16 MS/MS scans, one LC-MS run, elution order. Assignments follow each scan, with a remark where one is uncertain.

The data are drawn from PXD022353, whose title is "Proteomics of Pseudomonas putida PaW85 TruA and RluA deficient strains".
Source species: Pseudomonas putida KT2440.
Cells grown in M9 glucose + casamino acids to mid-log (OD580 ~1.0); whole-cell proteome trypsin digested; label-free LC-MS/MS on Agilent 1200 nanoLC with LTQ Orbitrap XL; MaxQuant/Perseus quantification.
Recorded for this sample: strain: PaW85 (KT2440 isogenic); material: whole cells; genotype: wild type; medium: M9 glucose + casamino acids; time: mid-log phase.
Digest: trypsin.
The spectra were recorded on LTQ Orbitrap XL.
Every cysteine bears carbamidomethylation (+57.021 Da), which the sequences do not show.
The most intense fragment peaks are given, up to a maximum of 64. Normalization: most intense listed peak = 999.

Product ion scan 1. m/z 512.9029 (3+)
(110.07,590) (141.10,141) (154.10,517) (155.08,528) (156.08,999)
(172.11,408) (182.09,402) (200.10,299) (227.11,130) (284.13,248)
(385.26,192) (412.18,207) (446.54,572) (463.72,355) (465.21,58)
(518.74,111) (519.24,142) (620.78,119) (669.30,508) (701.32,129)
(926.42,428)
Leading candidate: QAPADQPQAHEHAH
Assignment confidence: fairly confident, 90%
Calculated monoisotopic mass: 1535.6866 Da; Bond coverage: 6 of 13
Assignments: 156.08: y1+ | 227.11: y2+ | 701.32: y6+ | 926.42: y8+ | 463.72: y8++ | 620.78: y11++ | 669.30: y12++ | 446.54: y12+++ | 200.10: b2+ | 518.74: y9-H2O++ | 519.24: y9-NH3++ | 182.09: b2-H2O+ | 465.21: b5-H2O+ | 172.11: a2+ | 284.13: internal PAD | 412.18: internal PADQ | 110.07: Imm-H

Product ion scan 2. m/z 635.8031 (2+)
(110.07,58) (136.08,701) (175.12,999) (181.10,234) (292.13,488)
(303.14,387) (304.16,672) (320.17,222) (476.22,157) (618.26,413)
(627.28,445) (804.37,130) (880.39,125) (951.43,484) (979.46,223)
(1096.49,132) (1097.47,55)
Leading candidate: YRHFAEYER
Assignment confidence: confident, 98%
Calculated monoisotopic mass: 1269.5891 Da; Bond coverage: 4 of 8
Assignments: 175.12: y1+ | 304.16: y2+ | 951.43: y7+ | 476.22: y7++ | 320.17: b2+ | 804.37: b6+ | 1096.49: b8+ | 303.14: b2-NH3+ | 627.28: parent-NH3++ | 110.07: Imm-H | 136.08: Imm-Y

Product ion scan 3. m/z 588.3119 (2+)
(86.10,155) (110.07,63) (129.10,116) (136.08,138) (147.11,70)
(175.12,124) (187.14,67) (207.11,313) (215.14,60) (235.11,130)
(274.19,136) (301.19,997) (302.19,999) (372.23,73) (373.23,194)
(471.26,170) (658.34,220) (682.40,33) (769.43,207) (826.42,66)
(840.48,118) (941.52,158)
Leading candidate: AYTASGHLLSR
Assignment confidence: confident, 99%
Calculated monoisotopic mass: 1174.6095 Da; Bond coverage: 4 of 10
Assignments: 175.12: y1+ | 682.40: y6+ | 769.43: y7+ | 941.52: y9+ | 471.26: y9++ | 235.11: b2+ | 207.11: a2+ | 86.10: Imm-L/I | 110.07: Imm-H | 136.08: Imm-Y

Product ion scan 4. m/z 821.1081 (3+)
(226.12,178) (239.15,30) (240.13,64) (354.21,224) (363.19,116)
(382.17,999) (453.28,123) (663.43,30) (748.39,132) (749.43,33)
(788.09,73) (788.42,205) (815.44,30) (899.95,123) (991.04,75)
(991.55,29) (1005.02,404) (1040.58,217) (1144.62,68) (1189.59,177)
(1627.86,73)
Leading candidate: VPQKPLPAPTDKPSEQPLGVPEH
Assignment confidence: fairly confident, 90%
Calculated monoisotopic mass: 2460.3013 Da; Bond coverage: 8 of 22
Assignments: 382.17: y3+ | 748.39: y7+ | 1189.59: y11+ | 899.95: y17++ | 1005.02: y19++ | 788.09: y22+++ | 453.28: b4+ | 663.43: b6+ | 1144.62: b11+ | 991.04: b19++ | 1040.58: b20++ | 815.44: parent-NH3+++ | 226.12: internal PQ | 354.21: internal PQK

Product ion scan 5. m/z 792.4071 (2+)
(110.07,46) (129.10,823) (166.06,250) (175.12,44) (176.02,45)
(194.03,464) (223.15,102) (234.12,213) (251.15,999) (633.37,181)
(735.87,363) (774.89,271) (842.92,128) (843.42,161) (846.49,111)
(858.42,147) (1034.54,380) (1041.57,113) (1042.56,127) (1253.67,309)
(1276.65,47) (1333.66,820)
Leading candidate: LHGNQGMAAAPITFR
Assignment confidence: confident, 99%
Calculated monoisotopic mass: 1582.8038 Da; Bond coverage: 7 of 14
Assignments: 175.12: y1+ | 633.37: y5+ | 846.49: y8+ | 1034.54: y10+ | 1276.65: y12+ | 1333.66: y13+ | 735.87: y14++ | 251.15: b2+ | 223.15: a2+ | 110.07: Imm-H

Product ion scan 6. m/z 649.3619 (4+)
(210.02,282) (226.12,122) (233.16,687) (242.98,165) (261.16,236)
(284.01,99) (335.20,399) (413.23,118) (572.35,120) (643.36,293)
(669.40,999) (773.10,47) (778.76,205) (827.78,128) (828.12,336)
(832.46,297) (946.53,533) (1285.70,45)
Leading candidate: IFEANKPMLKHPDKIYPGQVLR
Assignment confidence: fairly confident, 90%
Calculated monoisotopic mass: 2593.4203 Da; Bond coverage: 7 of 21
Assignments: 572.35: y5+ | 669.40: y6+ | 335.20: y6++ | 832.46: y7+ | 1285.70: y11+ | 643.36: y11++ | 946.53: y16++ | 778.76: y20+++ | 827.78: y21+++ | 261.16: b2+ | 233.16: a2+ | 828.12: y21+++ 13C

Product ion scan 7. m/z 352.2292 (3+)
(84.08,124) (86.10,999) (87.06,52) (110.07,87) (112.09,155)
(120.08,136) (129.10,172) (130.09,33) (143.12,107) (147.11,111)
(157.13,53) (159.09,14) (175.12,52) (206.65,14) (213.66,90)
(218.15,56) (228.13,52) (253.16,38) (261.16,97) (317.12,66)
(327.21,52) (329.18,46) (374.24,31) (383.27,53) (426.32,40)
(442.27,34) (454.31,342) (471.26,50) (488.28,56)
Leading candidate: LRLALNLNK
Assignment confidence: confident, 99%
Calculated monoisotopic mass: 1053.6659 Da; Bond coverage: 6 of 8
Assignments: 147.11: y1+ | 261.16: y2+ | 374.24: y3+ | 488.28: y4+ | 383.27: b3+ | 454.31: b4+ | 129.10: y1-H2O+ | 130.09: y1-NH3+ | 471.26: y4-NH3+ | 253.16: b2-NH3+ | 426.32: a4+ | 228.13: internal LN | 84.08: Imm-K-NH3 | 86.10: Imm-L/I | 87.06: Imm-N | 112.09: Imm-R-NH3

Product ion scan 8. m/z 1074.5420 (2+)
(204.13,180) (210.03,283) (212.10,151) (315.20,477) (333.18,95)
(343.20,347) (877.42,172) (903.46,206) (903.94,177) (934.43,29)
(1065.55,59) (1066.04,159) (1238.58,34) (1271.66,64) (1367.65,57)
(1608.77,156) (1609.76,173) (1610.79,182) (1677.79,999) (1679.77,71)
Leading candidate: ATGIKPVQDVFDSNETLEGK
Assignment confidence: fairly confident, 90%
Calculated monoisotopic mass: 2147.0746 Da; Bond coverage: 6 of 19
Assignments: 204.13: y2+ | 333.18: y3+ | 877.42: y8+ | 1238.58: y11+ | 1677.79: y15+ | 903.46: y16++ | 343.20: b4+ | 1271.66: b12+ | 212.10: b3-H2O+ | 315.20: a4+ | 1065.55: parent-H2O++ | 1066.04: parent-NH3++

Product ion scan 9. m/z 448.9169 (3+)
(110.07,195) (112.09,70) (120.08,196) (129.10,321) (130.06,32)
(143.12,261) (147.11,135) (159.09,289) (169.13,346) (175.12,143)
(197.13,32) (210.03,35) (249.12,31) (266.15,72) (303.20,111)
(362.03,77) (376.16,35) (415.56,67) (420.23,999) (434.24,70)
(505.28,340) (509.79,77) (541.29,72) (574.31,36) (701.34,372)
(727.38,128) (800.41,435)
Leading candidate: KPVSEWLAMGVK
Assignment confidence: confident, 99%
Calculated monoisotopic mass: 1343.7271 Da; Bond coverage: 5 of 11
Assignments: 147.11: y1+ | 303.20: y3+ | 434.24: y4+ | 505.28: y5+ | 727.38: b6+ | 129.10: y1-H2O+ | 159.09: Imm-W

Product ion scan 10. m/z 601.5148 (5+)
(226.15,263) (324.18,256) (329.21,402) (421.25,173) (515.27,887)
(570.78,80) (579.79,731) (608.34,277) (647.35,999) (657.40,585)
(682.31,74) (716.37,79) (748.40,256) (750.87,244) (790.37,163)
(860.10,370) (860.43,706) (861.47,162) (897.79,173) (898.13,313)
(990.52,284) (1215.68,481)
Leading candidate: AAGLLNEQHAGHSFGANIPKEITPEFVR
Assignment confidence: fairly confident, 90%
Calculated monoisotopic mass: 3002.5363 Da; Bond coverage: 8 of 27
Assignments: 421.25: y3+ | 647.35: y5+ | 324.18: y5++ | 748.40: y6+ | 861.47: y7+ | 990.52: y8+ | 1215.68: y10+ | 608.34: y10++ | 860.10: y23+++ | 897.79: y24+++ | 226.15: internal PK | 898.13: y24+++ 13C

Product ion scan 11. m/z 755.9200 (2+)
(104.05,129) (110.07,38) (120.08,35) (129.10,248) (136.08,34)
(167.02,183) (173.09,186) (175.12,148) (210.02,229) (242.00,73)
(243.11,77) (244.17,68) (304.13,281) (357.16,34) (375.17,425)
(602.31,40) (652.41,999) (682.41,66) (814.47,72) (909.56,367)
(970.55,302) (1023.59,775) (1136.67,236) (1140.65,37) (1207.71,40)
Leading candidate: TAMAINGSIPGPILR
Assignment confidence: leaning, 75%
Runners-up: TAMAINGSLPGPILR, doubtful, 25%
Mass alone cannot separate the I and L versions.
Assignments under the best match: 175.12: y1+ | 652.41: y6+ | 909.56: y9+ | 1023.59: y10+ | 1136.67: y11+ | 1207.71: y12+ | 173.09: b2+ | 304.13: b3+ | 375.17: b4+ | 357.16: b4-H2O+ | 104.05: Imm-M

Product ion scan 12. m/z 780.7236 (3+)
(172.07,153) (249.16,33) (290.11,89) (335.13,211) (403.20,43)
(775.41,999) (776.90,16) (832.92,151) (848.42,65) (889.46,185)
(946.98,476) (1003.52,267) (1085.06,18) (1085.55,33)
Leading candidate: GNYLDLDPTYRDAYGQPLLR
Assignment confidence: fairly confident, 90%
Calculated monoisotopic mass: 2339.1546 Da; Bond coverage: 6 of 19
Assignments: 775.41: y13++ | 832.92: y14++ | 889.46: y15++ | 946.98: y16++ | 1003.52: y17++ | 1085.06: y18++ | 172.07: b2+ | 335.13: b3+

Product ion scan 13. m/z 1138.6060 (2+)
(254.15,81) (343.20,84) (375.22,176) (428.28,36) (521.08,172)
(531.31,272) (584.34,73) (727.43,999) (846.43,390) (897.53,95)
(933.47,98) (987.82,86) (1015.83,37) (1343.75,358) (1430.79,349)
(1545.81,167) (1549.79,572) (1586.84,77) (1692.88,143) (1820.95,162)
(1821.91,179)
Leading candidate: KVDIGAFDSPTFTGLPVGVVEK
Assignment confidence: fairly confident, 90%
Calculated monoisotopic mass: 2275.2100 Da; Bond coverage: 10 of 21
Assignments: 375.22: y3+ | 531.31: y5+ | 727.43: y7+ | 897.53: y9+ | 1343.75: y13+ | 1430.79: y14+ | 1545.81: y15+ | 1692.88: y16+ | 1820.95: y18+ | 343.20: b3+ | 584.34: b6+ | 846.43: b8+ | 933.47: b9+ | 1549.79: b15+ | 254.15: internal PVG

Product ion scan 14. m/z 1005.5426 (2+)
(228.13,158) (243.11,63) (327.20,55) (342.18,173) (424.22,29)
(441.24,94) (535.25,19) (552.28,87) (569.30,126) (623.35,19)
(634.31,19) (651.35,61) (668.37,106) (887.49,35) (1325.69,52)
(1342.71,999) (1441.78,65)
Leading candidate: VQVNQVPGGMISNLANQLK
Assignment confidence: fairly confident, 90%
Calculated monoisotopic mass: 2009.0728 Da; Bond coverage: 6 of 18
Assignments: 887.49: y8+ | 1342.71: y13+ | 1441.78: y14+ | 228.13: b2+ | 327.20: b3+ | 441.24: b4+ | 569.30: b5+ | 668.37: b6+ | 1325.69: y13-NH3+ | 424.22: b4-NH3+ | 552.28: b5-NH3+ | 651.35: b6-NH3+ | 243.11: internal NQ | 342.18: internal QVN

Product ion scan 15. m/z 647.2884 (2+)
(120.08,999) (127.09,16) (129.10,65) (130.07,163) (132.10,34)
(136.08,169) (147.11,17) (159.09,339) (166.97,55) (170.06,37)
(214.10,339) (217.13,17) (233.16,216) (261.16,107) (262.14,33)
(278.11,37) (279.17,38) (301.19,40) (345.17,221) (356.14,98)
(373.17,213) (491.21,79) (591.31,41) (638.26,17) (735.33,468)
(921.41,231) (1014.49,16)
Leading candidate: WWWPFGGDDK
Assignment confidence: confident, 99%
Calculated monoisotopic mass: 1292.5615 Da; Bond coverage: 5 of 9
Assignments: 147.11: y1+ | 262.14: y2+ | 491.21: y5+ | 735.33: y7+ | 921.41: y8+ | 373.17: b2+ | 129.10: y1-H2O+ | 345.17: a2+ | 120.08: Imm-F | 159.09: Imm-W

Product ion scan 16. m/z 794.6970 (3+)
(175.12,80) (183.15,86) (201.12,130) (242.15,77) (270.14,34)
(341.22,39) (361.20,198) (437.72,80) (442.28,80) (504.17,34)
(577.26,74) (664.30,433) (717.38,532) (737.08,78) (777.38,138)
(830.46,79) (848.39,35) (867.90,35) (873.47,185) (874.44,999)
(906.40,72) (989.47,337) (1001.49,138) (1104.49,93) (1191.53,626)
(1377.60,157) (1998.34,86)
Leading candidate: SSIQMMVEVWSDDPLSSEWR
Assignment confidence: confident, 98%
Calculated monoisotopic mass: 2381.0668 Da; Bond coverage: 11 of 19
Assignments: 175.12: y1+ | 361.20: y2+ | 577.26: y4+ | 664.30: y5+ | 777.38: y6+ | 874.44: y7+ | 437.72: y7++ | 989.47: y8+ | 1104.49: y9+ | 1377.60: y11+ | 906.40: b8+ | 1191.53: b10+ | 270.14: b3-H2O+ | 201.12: internal SI | 242.15: internal IQ | 504.17: internal WSDD